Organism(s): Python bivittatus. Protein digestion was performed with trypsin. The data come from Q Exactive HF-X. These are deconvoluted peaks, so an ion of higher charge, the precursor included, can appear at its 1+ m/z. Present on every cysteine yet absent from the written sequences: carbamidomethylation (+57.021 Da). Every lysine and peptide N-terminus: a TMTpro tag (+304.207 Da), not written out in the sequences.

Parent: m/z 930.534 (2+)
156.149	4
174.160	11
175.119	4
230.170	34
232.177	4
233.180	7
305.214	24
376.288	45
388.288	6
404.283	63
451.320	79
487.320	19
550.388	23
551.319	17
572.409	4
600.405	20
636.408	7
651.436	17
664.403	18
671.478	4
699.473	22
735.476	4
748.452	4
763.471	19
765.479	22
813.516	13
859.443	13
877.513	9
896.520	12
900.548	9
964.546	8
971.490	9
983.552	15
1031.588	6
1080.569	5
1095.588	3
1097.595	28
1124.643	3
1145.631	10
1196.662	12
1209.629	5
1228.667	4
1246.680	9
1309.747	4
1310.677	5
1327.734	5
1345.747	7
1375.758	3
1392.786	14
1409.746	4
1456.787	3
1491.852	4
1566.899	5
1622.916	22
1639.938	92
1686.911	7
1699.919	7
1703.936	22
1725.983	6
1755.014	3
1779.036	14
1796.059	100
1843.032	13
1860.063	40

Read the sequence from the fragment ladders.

Precursor (2+) at m/z 930.534: neutral mass 1859.053 Da.

Beginning at water plus a proton (19.018), read the y ions from the C-terminus:
y1 451.320: +432.302 = K(+304.21)
y2 550.388: +99.068 = V
y3 651.436: +101.048 = T
y4 765.479: +114.043 = N
y5 896.520: +131.041 = M
y6 983.552: +87.032 = S
y7 1097.595: +114.043 = N
y8 1196.662: +99.067 = V
y9 1309.747: +113.085 = L/I
y10 1456.787: +147.040 = M(+15.99)
Beyond the last y ion, up to the whole peptide (MH+): 403.27 = V with the terminal +304.21

Take a proton (1.007) as the start and read the b series from the N-terminus:
b1 404.283: +403.276 = V with the terminal +304.21
b2 551.319: +147.036 = M(+15.99)
b3 664.403: +113.084 = L/I
b4 763.471: +99.068 = V
b5 877.513: +114.042 = N
b6 964.546: +87.033 = S
b7 1095.588: +131.042 = M
b8 1209.629: +114.041 = N
b9 1310.677: +101.048 = T
b10 1409.746: +99.069 = V
Between the last b ion and the whole peptide (MH+ - H2O): 432.30 = K(+304.21)

The peptide comes out as VM(ox)LVNSMNTVK, calculated mass 1859.051 Da. The mass differences alone cannot distinguish L from I.

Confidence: 0.99
Labelled peaks: 305.21 (tag ion); 376.29 (a1); 404.28 (b1); 451.32 (y1); 487.32 (b2-CH4SO); 550.39 (y2); 551.32 (b2); 600.41 (b3-CH4SO); 636.41 (a3); 651.44 (y3); 664.40 (b3); 699.47 (b4-CH4SO); 735.48 (a4); 748.45 (y4-NH3); 763.47 (b4); 765.48 (y4); 813.52 (b5-CH4SO); 877.51 (b5); 896.52 (y5); 900.55 (b6-CH4SO); 964.55 (b6); 983.55 (y6); 1031.59 (b7-CH4SO); 1080.57 (y7-NH3); 1095.59 (b7); 1097.60 (y7); 1145.63 (b8-CH4SO); 1196.66 (y8); 1209.63 (b8); 1246.68 (b9-CH4SO); 1309.75 (y9); 1310.68 (b9); 1345.75 (b10-CH4SO); 1392.79 (y10-CH4SO); 1409.75 (b10); 1456.79 (y10); 1860.06 (p)